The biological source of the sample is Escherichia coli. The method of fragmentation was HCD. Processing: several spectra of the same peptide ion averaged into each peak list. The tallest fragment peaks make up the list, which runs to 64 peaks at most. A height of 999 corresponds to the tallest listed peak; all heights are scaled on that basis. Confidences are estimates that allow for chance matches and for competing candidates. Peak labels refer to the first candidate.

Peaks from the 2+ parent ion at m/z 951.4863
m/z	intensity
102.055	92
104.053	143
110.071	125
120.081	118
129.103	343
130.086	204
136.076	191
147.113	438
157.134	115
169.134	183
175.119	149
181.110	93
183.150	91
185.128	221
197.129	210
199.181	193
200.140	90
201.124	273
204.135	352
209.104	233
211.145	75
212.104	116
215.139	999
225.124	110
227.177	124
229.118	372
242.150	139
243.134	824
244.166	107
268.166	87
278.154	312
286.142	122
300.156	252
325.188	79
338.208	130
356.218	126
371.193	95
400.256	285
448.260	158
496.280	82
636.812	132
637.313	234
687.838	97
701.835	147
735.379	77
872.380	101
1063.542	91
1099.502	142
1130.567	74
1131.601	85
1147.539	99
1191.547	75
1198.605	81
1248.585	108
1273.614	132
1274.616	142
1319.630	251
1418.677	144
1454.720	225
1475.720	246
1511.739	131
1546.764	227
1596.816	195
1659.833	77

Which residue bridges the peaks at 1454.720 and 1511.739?
With a residue mass of 57.021, glycine (G) matches the gap of 57.019.

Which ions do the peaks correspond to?
102.055 = a1; 104.053 = Imm-M; 129.103 = y1-H2O; 130.086 = y1-NH3; 136.076 = Imm-Y; 147.113 = y1; 157.134 = internal-LA-CO; 185.128 = internal-LA; 199.181 = internal-LL-CO; 215.139 = a2; 225.124 = b2-H2O; 227.177 = internal-LL; 242.150 = internal-LAG; 243.134 = b2; 278.154 = y2; 338.208 = b3-H2O; 356.218 = b3; 448.260 = y4; 1147.539 = y10; 1248.585 = y11; 1319.630 = y12; 1454.720 = b14; 1475.720 = y14; 1511.739 = b15; 1546.764 = y15; 1659.833 = y16

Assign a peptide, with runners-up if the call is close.
1. ELLAGVATNTAYLDGLMK + a sodium ion in place of a proton (+21.982 Da) (site open) 0.99

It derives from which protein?
Transcription antitermination protein NusB (nusB, P0A780), residues 50 to 67.

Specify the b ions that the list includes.
b2, b3, b14 and b15.

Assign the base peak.
What appears at m/z 215.139 is a2, namely the first 2 residues (EL), charge 1+, minus CO.

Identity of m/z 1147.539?
What appears at m/z 1147.539 is y10, namely the last 10 residues (NTAYLDGLMK), charge 1+.